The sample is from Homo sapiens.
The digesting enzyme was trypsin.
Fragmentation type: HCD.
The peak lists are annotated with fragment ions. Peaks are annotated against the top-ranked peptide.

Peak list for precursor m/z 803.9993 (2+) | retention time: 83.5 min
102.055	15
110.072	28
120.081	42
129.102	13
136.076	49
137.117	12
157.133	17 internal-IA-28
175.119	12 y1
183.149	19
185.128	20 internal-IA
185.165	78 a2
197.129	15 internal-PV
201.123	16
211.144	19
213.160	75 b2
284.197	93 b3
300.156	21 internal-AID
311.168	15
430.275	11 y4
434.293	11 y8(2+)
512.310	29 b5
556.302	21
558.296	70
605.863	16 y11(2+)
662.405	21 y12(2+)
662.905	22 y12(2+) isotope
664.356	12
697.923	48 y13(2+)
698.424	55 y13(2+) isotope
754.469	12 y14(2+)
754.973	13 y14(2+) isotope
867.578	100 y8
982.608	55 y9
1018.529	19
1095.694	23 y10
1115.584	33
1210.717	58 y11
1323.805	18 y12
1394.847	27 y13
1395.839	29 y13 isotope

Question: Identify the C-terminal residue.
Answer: Arginine (R).

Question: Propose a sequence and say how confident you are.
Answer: VIAIDIDPVKIALAR
Estimated confidence: 0.99